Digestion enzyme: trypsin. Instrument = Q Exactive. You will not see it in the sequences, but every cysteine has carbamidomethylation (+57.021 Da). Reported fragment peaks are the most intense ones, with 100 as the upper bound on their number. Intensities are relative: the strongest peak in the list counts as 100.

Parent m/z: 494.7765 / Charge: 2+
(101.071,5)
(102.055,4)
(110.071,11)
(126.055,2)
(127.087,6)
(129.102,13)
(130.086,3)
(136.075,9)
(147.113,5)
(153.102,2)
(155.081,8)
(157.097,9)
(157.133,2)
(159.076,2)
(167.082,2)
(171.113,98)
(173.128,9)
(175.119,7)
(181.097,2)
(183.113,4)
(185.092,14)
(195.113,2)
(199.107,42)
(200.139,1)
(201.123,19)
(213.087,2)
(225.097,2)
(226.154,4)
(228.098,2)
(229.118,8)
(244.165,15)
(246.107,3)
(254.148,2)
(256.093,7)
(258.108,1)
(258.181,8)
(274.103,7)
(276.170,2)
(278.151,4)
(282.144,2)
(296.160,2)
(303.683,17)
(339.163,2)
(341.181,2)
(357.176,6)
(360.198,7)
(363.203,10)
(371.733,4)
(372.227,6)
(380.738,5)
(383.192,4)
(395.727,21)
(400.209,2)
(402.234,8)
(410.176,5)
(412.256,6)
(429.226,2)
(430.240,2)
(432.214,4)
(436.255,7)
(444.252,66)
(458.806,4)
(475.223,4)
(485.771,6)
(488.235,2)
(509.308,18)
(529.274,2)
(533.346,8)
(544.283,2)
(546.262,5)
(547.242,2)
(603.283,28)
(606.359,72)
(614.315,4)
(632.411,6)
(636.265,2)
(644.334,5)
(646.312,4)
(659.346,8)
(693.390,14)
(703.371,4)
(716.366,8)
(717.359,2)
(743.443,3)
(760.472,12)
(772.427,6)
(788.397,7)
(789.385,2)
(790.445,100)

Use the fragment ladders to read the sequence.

For precursor m/z 494.7765 and charge 2+: neutral mass 987.538 Da.

y ladder as read from the C-terminus, with water plus a proton (19.018) as the base:
y1 147.113: +128.095 = K
y2 244.165: +97.052 = P
y4 412.256: +168.091 = a gap (could be A + P, in either order)
y5 509.308: +97.052 = P
y6 606.359: +97.051 = P
y7 693.390: +87.031 = S
y8 790.445: +97.055 = P
Delta mass, final y ion to intact peptide (MH+): 198.10 = a gap (could be P + T, in either order)

b series, N-terminal end first, starting from the mass of a proton (1.007):
b2 199.107: +198.100 = a gap (could be P + T, in either order)
b3 296.160: +97.053 = P
b4 383.192: +87.032 = S

That gives [gap 198.100]PSPP[gap 168.091]PK; these steps do not settle the rest.

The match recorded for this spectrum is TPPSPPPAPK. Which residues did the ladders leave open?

198.100 Da is TP, whose residues add up to 198.100.
168.091 Da is PA, whose residues add up to 168.090.
Peptide mass: 987.539 Da (calculated).

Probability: 0.99
Peak identities:
mz,ion
147.113,y1
244.165,y2
412.256,y4
509.308,y5
606.359,y6
303.683,y6²⁺
693.390,y7
790.445,y8
395.727,y8²⁺
444.252,y9²⁺
199.107,b2
296.160,b3
383.192,b4
129.102,y1-H2O
130.086,y1-NH3
226.154,y2-H2O
772.427,y8-H2O
181.097,b2-H2O
278.151,b3-H2O
171.113,a2
485.771,prec-H2O²⁺
157.097,int. PS-CO
167.082,int. PS-H2O
185.092,int. PS
195.113,int. PP
282.144,int. PPS
363.203,int. PPPA